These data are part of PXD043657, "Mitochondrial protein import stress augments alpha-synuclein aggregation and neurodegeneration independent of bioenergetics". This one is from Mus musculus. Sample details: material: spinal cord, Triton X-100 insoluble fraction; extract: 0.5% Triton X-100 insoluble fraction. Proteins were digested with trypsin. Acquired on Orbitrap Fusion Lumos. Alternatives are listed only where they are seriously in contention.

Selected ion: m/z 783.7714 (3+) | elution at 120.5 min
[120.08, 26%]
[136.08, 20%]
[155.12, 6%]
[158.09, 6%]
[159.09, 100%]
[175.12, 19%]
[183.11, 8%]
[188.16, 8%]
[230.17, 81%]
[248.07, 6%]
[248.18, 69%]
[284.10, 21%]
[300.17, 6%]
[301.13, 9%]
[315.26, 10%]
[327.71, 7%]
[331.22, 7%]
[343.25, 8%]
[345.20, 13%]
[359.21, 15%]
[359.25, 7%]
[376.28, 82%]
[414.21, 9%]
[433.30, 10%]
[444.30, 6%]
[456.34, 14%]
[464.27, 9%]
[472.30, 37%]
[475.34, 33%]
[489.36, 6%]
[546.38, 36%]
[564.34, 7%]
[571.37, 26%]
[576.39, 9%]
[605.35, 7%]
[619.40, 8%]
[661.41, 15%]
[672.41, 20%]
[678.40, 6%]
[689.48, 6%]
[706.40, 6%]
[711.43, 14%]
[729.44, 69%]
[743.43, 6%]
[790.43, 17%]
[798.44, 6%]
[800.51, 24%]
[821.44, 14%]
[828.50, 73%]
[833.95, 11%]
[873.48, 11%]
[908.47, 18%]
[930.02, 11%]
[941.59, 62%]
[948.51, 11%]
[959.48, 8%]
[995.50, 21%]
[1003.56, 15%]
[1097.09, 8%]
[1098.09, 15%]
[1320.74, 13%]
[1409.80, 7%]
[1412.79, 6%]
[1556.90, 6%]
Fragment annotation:
y1 +K(tmt) 376.28
y2 +V 475.34
y3 +A 546.38
y4 +D 661.41
y5 +C(cam) 821.44
y6 +S 908.47
y7 +S 995.50
b1 +(tmt)-E 359.21
b2 +L 472.30
b3 +V 571.37
b4 +T 672.41
b5 +G 729.44
b6 +V 828.50
b7 +L 941.59
y1-NH3 359.25
b5-H2O 711.43
a1 331.22
a2 444.30
a6 800.51
int SC(cam) 248.07
int LW 300.17
int WN 301.13
int LWN 414.21
immonium W 159.09
tag ion 230.17
Proposed sequence: (tmt)-ELVTGVLWNLSSC(cam)DAVK(tmt)
Match confidence: 99%
PTMs: a TMT 6/10/11-plex tag on the N-terminus, carbamidomethylation on C13 and a TMT 6/10/11-plex tag on K17
Explained intensity: 63%
Backbone bonds with an ion: 14 of 16
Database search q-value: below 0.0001
Source protein: Plakophilin-4 (Pkp4, Q68FH0)
Organism: Mus musculus
Measured neutral mass: 2348.292 Da
Residues the ladder does not order: W8-L10